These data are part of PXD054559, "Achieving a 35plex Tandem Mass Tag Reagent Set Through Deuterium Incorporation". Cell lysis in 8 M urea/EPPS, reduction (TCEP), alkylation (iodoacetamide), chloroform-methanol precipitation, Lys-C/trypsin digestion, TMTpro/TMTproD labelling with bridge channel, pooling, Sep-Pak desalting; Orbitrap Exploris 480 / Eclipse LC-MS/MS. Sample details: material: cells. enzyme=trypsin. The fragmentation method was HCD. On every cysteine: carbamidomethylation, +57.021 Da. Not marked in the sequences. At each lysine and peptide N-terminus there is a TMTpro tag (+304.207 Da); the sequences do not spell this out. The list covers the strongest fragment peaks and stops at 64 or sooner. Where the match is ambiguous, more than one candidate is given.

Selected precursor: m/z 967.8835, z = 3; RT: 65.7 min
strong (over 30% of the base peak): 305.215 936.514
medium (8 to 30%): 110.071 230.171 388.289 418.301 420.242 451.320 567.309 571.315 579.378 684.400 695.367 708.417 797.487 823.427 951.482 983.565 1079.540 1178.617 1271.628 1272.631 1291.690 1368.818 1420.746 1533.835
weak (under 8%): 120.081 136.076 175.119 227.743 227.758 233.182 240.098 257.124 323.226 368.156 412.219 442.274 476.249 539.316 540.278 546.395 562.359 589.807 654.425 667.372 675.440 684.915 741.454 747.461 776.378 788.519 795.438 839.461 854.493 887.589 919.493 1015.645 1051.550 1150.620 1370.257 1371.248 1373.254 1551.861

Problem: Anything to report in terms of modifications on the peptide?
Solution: Nope.

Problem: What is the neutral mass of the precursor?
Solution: 2900.629 Da, obtained as 3 × (m/z − 1.00728).

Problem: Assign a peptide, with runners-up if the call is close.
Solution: {"DFQQQQVLELKPMEQK": "99%"}

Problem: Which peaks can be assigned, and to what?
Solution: {"immonium F": 120.081, "int QQ": 257.124, "tag ion": 305.215, "b1": 420.242, "y1": 451.320, "a2": 539.316, "int LK": 546.395, "b2": 567.309, "y2": 579.378, "a3": 667.372, "int ELK": 675.440, "y6 2+": 684.915, "b3": 695.367, "y3": 708.417, "y7 2+": 741.454, "int LELK": 788.519, "b4": 823.427, "y4": 839.461, "y5-NH3": 919.493, "y5": 936.514, "b5": 951.482, "b11 2+": 983.565, "a6": 1051.550, "b6": 1079.540, "a7": 1150.620, "b7": 1178.617, "b8": 1291.690, "y6": 1368.818, "b9": 1420.746, "b10": 1533.835}

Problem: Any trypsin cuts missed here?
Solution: No missed cleavages.

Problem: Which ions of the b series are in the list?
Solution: b1, b2, b3, b4, b5, b6, b7, b8, b9, b10 and b11.

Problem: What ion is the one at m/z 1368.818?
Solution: The peak at m/z 1368.818 is assigned to y6, which represents the last 6 residues (KPMEQK), charge 1+.